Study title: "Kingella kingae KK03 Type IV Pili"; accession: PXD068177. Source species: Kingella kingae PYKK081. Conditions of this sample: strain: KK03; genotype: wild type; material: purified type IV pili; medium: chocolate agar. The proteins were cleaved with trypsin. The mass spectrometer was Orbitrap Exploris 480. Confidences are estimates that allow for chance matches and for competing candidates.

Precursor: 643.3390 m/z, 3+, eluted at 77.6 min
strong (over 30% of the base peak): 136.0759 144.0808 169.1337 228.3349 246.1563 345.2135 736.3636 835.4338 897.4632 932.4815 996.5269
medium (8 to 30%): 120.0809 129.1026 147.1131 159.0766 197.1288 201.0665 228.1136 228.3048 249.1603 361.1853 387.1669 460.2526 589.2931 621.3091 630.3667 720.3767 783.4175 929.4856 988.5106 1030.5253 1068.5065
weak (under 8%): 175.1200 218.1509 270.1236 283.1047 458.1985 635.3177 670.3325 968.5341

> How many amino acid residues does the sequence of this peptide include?
It has 17 residues.

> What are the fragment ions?
y1+ +R at 175.1200 | y2+ +A at 246.1563 | y3+ +D at 361.1853 | y4+ +V at 460.2526 | y5+ +E at 589.2931 | y6+ +F at 736.3636 | y7+ +V at 835.4338 | y8+ +P at 932.4815 | b6+ at 670.3325 | b7+ +L at 783.4175 | b8+ +N at 897.4632 | b9+ +V at 996.5269 | a2+ at 249.1603 | a9+ at 968.5341 | int. VP-CO at 169.1337 | int. VP at 197.1288 | Imm-F at 120.0809 | Imm-Y at 136.0759

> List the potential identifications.
YLAQHGLNVPVFEVDAR (0.99)